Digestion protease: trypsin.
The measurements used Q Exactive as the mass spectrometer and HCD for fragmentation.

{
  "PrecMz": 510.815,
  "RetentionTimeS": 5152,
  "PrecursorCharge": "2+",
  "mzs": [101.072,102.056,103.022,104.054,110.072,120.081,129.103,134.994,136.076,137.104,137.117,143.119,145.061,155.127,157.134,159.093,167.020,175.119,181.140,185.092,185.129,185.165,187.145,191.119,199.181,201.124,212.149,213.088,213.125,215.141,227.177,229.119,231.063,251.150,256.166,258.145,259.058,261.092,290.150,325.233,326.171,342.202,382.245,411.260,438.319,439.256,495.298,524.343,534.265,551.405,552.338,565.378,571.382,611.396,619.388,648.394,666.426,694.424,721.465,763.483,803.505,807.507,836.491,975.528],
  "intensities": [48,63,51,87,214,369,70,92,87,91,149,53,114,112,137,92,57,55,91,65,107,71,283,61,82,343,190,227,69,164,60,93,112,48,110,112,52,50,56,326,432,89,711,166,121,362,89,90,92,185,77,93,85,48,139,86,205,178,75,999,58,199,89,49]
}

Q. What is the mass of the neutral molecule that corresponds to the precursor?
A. In daltons, 1019.615, from (m/z − 1.00728) × 2.

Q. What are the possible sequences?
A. SGLPDLILGK(+8)
Confidence: 99%

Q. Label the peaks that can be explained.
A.
137.117	y1-18
145.061	b2
155.127	y1
212.149	y2
258.145	b3
325.233	y3
326.171	int. LPD
342.202	int. DLI
382.245	y7^2+
438.319	y4
439.256	int. LPDL
551.405	y5
552.338	int. PDLIL
666.426	y6
763.483	y7